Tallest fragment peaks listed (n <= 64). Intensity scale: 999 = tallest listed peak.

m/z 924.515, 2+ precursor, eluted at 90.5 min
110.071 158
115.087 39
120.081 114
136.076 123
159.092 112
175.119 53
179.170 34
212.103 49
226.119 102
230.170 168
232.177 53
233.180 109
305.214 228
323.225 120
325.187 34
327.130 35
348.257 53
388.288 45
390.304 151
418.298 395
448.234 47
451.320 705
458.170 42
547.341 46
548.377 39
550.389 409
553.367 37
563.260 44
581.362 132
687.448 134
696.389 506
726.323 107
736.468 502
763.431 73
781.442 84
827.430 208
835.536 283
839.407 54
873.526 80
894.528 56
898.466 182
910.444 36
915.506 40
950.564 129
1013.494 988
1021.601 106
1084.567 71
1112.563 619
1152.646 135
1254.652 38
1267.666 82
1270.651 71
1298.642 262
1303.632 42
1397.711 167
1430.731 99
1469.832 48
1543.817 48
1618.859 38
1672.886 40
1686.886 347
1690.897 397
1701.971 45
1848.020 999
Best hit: (tmtpro)-LYDMADVWVK(tmtpro), confident
Modifications: a TMTpro tag on the N-terminus and a TMTpro tag on K10
Elemental formula: C74[13C]14H136N14[15N]4O22S
Calculated mass: 1847.0148 Da
Bonds covered: 9 of 9
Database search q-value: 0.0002
Precursor neutral mass: 1847.015 Da
Matched peaks:
110.071 158 ?
115.087 39 ?
120.081 114 ?
136.076 123 immonium Y
159.092 112 immonium W
175.119 53 ?
179.170 34 ?
212.103 49 ?
226.119 102 ?
230.170 168 ?
232.177 53 ?
233.180 109 ?
305.214 228 cleaved tag
323.225 120 ?
325.187 34 ?
327.130 35 ?
348.257 53 ?
388.288 45 ?
390.304 151 a1
418.298 395 b1
448.234 47 ?
451.320 705 y1
458.170 42 ?
547.341 46 ?
548.377 39 ?
550.389 409 y2
553.367 37 a2
563.260 44 ?
581.362 132 b2
687.448 134 ?
696.389 506 b3
726.323 107 ?
736.468 502 y3
763.431 73 ?
781.442 84 ?
827.430 208 b4
835.536 283 y4
839.407 54 ?
873.526 80 ?
894.528 56 ?
898.466 182 b5
910.444 36 ?
915.506 40 parent-H2O^2
950.564 129 y5
1013.494 988 b6
1021.601 106 y6
1084.567 71 a7
1112.563 619 b7
1152.646 135 y7
1254.652 38 ?
1267.666 82 y8
1270.651 71 a8
1298.642 262 b8
1303.632 42 ?
1397.711 167 b9
1430.731 99 y9
1469.832 48 ?
1543.817 48 ?
1618.859 38 ?
1672.886 40 ?
1686.886 347 ?
1690.897 397 ?
1701.971 45 ?
1848.020 999 parent

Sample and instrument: The biological material was derived from Rattus norvegicus. Recorded for this sample: material: hippocampus; time: aged (70 weeks old at start); tmt mix: ethanol gavage and water gavage rats; fraction: 10. The proteins underwent trypsin digestion. MS/MS acquired on Q Exactive HF.